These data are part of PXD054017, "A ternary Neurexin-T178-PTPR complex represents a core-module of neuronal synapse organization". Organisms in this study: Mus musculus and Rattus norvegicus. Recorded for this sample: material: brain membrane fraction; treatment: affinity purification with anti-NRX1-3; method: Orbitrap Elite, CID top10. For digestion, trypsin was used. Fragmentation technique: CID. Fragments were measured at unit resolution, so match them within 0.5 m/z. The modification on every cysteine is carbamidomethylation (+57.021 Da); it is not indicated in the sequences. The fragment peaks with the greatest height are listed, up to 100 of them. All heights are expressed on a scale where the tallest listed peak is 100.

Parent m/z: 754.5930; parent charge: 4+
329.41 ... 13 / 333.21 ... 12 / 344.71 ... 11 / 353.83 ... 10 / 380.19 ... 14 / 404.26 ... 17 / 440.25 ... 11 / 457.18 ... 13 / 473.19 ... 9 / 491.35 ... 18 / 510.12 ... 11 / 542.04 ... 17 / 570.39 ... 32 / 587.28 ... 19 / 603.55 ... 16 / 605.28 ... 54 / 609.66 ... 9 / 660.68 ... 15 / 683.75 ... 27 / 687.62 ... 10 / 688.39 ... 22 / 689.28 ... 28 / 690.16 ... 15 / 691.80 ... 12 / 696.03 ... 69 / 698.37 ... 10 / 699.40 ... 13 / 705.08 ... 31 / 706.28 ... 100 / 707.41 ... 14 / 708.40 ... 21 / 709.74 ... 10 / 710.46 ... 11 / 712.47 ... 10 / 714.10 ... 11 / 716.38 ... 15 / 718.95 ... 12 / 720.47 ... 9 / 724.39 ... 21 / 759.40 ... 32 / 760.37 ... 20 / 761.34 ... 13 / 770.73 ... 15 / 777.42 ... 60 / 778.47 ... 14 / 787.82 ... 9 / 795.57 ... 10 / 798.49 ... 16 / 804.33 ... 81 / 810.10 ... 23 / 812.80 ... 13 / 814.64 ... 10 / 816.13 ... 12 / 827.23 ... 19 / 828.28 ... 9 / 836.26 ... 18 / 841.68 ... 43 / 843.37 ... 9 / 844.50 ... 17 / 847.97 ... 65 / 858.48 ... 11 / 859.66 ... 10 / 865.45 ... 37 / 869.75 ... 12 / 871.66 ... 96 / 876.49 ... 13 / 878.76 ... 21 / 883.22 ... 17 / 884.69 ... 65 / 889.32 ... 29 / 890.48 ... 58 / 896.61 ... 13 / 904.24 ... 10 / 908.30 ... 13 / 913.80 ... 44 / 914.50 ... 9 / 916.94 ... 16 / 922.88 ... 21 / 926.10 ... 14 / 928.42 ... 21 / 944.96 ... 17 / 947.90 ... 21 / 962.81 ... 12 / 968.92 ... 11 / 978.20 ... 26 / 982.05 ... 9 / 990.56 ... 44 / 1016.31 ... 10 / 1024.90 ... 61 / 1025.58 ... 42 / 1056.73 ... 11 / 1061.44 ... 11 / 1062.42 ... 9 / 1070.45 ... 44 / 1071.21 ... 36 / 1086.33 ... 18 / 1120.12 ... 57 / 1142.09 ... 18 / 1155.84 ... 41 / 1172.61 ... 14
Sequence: SGALQIEQSEESDQGKYECVATNSAGTR (confident)
Elemental formula: C121H195N37O51S
Calculated monoisotopic mass: 3014.3523 Da
Share of listed intensity explained: 26%
Measured neutral mass: 3014.343 Da
Order taken from the database: S1-Q5, Q8-S9, S12-K16, G26-R28
Fragment matches:
333.21  y3
404.26  y4
440.25  b5-NH3
457.18  b5
491.35  y5
570.39  b6
605.28  y6
699.40  b7
706.28  y7
707.41  y7 M+1
777.42  y8
778.47  y8 M+1
844.50  b16^2
876.49  y9
914.50  b9
926.10  b17^2
990.56  b18^2
1070.45  b19^2
1120.12  b20^2
1155.84  b21^2
1172.61  b11